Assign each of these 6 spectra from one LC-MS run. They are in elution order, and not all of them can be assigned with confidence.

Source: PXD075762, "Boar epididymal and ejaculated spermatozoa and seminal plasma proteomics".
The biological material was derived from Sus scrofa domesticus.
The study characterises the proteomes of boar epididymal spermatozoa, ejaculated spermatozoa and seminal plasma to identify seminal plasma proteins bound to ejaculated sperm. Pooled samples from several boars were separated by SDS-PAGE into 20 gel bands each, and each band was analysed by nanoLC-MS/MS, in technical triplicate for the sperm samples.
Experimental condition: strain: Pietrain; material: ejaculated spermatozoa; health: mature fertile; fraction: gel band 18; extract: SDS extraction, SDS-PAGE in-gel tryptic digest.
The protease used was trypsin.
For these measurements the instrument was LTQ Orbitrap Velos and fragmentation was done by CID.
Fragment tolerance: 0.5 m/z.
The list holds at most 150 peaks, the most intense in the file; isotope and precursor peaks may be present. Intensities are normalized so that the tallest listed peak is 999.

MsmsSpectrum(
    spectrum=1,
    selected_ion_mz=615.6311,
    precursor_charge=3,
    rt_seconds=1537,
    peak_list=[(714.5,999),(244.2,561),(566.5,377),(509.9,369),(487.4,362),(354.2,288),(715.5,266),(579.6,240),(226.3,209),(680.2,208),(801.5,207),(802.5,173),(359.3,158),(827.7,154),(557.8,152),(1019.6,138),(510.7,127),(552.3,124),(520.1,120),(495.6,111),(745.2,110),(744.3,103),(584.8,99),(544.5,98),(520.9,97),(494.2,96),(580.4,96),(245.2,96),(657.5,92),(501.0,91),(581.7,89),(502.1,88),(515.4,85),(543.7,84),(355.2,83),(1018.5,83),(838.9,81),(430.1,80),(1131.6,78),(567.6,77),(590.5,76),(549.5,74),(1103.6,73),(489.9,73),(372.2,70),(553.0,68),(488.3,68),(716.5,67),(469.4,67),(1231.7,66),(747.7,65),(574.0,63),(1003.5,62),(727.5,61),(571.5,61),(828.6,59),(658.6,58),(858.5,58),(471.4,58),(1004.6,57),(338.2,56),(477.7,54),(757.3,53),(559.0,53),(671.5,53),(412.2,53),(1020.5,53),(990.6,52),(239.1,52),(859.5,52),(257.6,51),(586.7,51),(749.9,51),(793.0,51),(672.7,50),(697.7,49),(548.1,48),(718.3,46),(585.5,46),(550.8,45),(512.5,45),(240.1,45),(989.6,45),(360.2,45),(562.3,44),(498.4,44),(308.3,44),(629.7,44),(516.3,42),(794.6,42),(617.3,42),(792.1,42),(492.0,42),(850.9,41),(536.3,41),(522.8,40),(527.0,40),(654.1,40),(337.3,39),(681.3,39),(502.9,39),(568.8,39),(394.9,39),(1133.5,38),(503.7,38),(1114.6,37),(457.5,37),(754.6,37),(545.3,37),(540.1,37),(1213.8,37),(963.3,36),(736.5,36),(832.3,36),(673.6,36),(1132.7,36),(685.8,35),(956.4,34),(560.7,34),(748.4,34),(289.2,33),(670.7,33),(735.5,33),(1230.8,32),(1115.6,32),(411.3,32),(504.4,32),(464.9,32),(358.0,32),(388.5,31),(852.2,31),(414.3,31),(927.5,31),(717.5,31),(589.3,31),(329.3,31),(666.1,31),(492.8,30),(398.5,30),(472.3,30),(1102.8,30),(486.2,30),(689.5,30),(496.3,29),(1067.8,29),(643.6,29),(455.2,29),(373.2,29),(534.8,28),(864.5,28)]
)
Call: KISGENDNC[Carbamidomethyl]LVQQDPK
Match probability: 0.99
Calculated mass: 1843.8734 Da
Intensity explained: 40%
Cleavages seen: 10 of 15
Measured neutral mass: 1843.871 Da
Peak assignments: 226.3 (y_2-H2O), 244.2 (y_2), 329.3 (b_3), 359.3 (y_3), 360.2 (y_3 isotope), 487.4 (y_4), 488.3 (y_4 isotope), 494.2 (y_8²⁺), 501.0 (b_9-H2O²⁺), 509.9 (b_9²⁺), 515.4 (b_5), 566.5 (b_10²⁺), 680.2 (b_12²⁺), 714.5 (y_6), 715.5 (y_6 isotope), 744.3 (b_7), 801.5 (b_14²⁺), 827.7 (y_7), 828.6 (y_7 isotope), 858.5 (b_8), 1018.5 (b_9), 1131.6 (b_10), 1132.7 (b_10 isotope), 1230.8 (b_11)

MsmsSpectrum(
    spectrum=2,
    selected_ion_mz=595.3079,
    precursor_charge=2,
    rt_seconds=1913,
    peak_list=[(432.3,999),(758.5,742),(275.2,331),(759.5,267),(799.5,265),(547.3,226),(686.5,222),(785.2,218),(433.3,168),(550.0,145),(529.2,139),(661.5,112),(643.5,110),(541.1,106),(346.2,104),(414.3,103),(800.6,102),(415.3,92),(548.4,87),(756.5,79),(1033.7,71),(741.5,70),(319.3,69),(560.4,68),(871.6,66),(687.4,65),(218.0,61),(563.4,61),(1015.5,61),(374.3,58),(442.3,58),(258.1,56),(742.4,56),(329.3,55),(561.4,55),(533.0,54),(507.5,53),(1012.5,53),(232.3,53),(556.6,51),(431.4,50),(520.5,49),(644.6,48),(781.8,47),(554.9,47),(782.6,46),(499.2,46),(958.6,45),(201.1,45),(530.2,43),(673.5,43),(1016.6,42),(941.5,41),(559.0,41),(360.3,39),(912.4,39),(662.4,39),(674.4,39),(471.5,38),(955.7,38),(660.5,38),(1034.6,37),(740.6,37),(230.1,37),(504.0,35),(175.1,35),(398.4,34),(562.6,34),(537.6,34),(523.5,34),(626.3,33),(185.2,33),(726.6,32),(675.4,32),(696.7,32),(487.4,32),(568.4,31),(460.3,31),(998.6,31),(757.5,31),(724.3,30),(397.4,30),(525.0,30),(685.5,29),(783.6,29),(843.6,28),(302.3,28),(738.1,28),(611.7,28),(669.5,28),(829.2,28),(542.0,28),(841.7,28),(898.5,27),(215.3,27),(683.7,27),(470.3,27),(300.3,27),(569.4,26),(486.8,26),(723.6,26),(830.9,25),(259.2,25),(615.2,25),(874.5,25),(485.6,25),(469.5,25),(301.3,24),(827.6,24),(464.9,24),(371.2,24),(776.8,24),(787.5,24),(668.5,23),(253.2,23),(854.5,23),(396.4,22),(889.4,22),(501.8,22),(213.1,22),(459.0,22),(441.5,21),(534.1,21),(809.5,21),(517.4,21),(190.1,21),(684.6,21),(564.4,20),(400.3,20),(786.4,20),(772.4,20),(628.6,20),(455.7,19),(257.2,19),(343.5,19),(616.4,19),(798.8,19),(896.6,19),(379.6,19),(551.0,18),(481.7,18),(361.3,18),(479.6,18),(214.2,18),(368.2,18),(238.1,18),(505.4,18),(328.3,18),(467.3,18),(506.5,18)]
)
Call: C[Carbamidomethyl]GGVLRDLSGR
Match probability: 0.99
Calculated mass: 1188.6033 Da
Intensity explained: 49%
Cleavages seen: 7 of 10
Measured neutral mass: 1188.601 Da
Peak assignments: 175.1 (y_1), 190.1 (a_2), 215.3 (y_2-NH3), 232.3 (y_2), 257.2 (b_3-H2O), 275.2 (b_3), 319.3 (y_3), 346.2 (a_4), 374.3 (b_4), 414.3 (y_4-H2O), 432.3 (y_4), 433.3 (y_4 isotope), 547.3 (y_5), 548.4 (y_5 isotope), 643.5 (b_6), 644.6 (b_6 isotope), 685.5 (y_6-H2O), 686.5 (y_6-NH3), 687.4 (y_6-NH3 isotope), 741.5 (b_7-NH3), 758.5 (b_7), 759.5 (b_7 isotope), 799.5 (y_7-NH3), 800.6 (y_7-NH3 isotope), 854.5 (b_8-NH3), 871.6 (b_8), 941.5 (b_9-NH3), 958.6 (b_9), 998.6 (b_10-NH3)

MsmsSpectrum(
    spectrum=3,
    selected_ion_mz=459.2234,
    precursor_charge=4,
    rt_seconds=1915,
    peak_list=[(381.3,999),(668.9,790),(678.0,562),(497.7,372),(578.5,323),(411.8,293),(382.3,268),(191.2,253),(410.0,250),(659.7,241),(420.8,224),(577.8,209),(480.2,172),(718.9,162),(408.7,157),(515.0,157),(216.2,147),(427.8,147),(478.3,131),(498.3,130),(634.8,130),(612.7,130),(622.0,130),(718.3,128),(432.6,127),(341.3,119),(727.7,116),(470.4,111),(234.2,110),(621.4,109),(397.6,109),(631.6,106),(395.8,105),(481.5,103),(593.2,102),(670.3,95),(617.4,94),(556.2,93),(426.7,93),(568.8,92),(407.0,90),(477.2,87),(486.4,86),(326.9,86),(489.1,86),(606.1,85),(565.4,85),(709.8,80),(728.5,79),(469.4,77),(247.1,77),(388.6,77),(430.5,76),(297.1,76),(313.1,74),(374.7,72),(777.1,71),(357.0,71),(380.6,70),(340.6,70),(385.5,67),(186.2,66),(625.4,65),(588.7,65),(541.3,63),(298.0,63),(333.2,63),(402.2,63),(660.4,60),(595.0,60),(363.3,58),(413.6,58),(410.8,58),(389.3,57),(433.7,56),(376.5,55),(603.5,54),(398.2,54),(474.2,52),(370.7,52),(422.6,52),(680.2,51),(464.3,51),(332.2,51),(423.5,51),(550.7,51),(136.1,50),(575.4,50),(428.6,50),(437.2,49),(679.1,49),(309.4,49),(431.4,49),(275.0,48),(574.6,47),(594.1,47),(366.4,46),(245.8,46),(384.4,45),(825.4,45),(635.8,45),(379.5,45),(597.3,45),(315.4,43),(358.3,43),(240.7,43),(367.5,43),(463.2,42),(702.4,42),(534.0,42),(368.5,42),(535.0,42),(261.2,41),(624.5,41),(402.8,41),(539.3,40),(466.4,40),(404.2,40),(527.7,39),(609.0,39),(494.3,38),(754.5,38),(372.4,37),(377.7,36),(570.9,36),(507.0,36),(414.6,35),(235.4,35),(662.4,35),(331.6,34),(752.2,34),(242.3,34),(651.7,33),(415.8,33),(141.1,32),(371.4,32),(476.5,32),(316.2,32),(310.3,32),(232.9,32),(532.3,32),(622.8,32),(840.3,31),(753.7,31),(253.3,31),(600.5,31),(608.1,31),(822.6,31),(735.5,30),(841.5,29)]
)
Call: GKEYDSC[Carbamidomethyl]IKEGSVFSK
Match probability: 0.99
Calculated mass: 1832.8615 Da
Intensity explained: 35%
Cleavages seen: 10 of 15
Measured neutral mass: 1832.864 Da
Peak assignments: 136.1 (Imm-Y), 186.2 (b_2), 191.2 (y_3²⁺), 216.2 (y_2-H2O), 234.2 (y_2), 381.3 (y_3), 382.3 (y_3 isotope), 420.8 (b_7²⁺), 477.2 (b_8²⁺), 478.3 (b_4), 480.2 (y_4), 497.7 (y_9²⁺), 577.8 (y_10²⁺), 593.2 (b_5 or y_15³⁺), 606.1 (b_10²⁺), 621.4 (y_11²⁺), 668.9 (b_12-H2O²⁺), 678.0 (b_12²⁺), 727.7 (b_13²⁺), 840.3 (b_7)

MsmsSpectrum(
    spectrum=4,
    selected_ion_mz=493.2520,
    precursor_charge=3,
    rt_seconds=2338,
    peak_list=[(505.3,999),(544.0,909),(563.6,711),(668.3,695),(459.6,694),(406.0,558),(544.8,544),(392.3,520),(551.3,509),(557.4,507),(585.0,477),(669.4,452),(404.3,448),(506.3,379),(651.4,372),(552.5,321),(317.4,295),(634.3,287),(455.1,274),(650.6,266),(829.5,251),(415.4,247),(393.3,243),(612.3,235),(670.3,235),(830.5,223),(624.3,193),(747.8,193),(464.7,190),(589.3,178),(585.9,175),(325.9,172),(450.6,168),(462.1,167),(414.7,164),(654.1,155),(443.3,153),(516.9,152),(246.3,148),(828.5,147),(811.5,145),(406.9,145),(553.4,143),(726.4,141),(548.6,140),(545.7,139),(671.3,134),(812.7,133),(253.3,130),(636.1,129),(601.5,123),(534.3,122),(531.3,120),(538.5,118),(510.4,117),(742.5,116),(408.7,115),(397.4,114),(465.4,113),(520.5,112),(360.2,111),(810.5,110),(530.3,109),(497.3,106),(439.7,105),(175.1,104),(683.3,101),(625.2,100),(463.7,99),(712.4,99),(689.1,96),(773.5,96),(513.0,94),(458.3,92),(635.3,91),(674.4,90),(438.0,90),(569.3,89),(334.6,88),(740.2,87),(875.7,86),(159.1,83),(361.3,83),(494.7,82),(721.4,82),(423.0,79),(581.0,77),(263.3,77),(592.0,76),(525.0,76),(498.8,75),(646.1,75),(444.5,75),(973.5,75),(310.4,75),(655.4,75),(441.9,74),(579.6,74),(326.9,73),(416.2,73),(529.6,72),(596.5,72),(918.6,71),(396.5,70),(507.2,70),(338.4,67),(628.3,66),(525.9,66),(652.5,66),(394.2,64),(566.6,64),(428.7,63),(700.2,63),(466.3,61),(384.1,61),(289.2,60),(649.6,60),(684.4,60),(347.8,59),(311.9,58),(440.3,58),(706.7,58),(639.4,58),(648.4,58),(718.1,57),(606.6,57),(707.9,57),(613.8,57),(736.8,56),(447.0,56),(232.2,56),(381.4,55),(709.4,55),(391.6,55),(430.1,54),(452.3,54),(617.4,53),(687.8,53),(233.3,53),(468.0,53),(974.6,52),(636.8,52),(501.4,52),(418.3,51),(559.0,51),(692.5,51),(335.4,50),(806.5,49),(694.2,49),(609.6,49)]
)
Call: RPPTVVC[Carbamidomethyl]YIC[Carbamidomethyl]GR
Match probability: 0.99
Calculated mass: 1476.7330 Da
Intensity explained: 24%
Cleavages seen: 8 of 11
Measured neutral mass: 1476.734 Da
Peak assignments: 175.1 (y_1), 232.2 (y_2), 325.9 (b_6²⁺), 392.3 (y_3), 406.0 (b_7²⁺), 414.7 (y_6²⁺), 452.3 (b_4), 505.3 (y_4), 506.3 (y_4 isotope), 534.3 (b_5-NH3), 544.0 (b_9²⁺), 551.3 (b_5), 668.3 (y_5), 810.5 (b_7), 973.5 (b_8), 974.6 (b_8 isotope)

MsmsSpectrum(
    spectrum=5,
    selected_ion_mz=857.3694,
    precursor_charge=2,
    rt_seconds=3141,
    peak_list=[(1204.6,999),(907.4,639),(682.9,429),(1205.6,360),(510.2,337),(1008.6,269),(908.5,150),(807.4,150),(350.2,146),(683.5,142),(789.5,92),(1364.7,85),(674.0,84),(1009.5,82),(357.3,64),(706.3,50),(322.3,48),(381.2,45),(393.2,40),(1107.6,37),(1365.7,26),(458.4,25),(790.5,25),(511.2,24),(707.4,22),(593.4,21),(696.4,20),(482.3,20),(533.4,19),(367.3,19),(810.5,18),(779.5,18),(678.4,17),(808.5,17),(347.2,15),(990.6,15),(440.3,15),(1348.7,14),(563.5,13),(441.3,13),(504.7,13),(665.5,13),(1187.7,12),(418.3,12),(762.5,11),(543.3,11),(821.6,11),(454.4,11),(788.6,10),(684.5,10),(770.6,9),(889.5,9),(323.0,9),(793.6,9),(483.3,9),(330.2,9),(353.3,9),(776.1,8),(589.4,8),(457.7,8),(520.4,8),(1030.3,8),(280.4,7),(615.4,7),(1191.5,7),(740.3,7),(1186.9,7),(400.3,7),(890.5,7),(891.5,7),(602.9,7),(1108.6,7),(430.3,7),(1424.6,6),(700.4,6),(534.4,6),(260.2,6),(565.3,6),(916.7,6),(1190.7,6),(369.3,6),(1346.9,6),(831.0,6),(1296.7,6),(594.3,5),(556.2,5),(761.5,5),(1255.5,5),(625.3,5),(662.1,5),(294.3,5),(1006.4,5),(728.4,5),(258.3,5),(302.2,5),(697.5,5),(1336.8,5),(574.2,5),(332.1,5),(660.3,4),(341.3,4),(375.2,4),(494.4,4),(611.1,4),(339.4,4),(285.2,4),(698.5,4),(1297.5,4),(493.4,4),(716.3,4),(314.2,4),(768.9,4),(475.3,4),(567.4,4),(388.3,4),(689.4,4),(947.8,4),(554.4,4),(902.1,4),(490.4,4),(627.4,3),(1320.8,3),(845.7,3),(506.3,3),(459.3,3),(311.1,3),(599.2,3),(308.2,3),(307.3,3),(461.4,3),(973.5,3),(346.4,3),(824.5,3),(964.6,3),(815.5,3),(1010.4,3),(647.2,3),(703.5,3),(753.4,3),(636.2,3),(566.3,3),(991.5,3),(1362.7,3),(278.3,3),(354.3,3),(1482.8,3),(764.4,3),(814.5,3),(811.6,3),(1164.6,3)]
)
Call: YWC[Carbamidomethyl]PVTPNYDQDR
Match probability: 0.99
Calculated mass: 1712.7253 Da
Intensity explained: 78%
Cleavages seen: 6 of 12
Measured neutral mass: 1712.724 Da
Peak assignments: 322.3 (a_2), 350.2 (b_2), 510.2 (b_3), 511.2 (b_3 isotope), 674.0 (y_11-H2O²⁺), 682.9 (y_11²⁺), 696.4 (y_5), 697.5 (y_5 isotope), 706.3 (b_5), 707.4 (b_5 isotope), 789.5 (b_6-H2O), 790.5 (b_6-H2O isotope), 807.4 (b_6), 808.5 (b_6 isotope), 907.4 (y_7), 908.5 (y_7 isotope), 1008.6 (y_8), 1009.5 (y_8 isotope), 1107.6 (y_9), 1108.6 (y_9 isotope), 1204.6 (y_10), 1205.6 (y_10 isotope), 1364.7 (y_11), 1365.7 (y_11 isotope)

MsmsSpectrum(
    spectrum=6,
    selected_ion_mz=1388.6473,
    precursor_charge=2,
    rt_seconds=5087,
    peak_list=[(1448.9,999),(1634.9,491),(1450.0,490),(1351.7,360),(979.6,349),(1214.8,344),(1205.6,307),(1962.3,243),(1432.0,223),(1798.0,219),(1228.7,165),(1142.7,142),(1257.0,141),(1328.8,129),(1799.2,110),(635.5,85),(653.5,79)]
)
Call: ASPFHIYYYADPEGPLPFPYFER
Match probability: 0.60
Measured neutral mass: 2775.280 Da
Peak assignments: 635.5 (b_6-H2O), 653.5 (b_6), 979.6 (b_8), 1142.7 (b_9), 1205.6 (y_10-NH3), 1328.8 (b_11), 1351.7 (y_11), 1448.9 (y_12), 1450.0 (y_12 isotope), 1634.9 (y_14), 1798.0 (y_15), 1799.2 (y_15 isotope)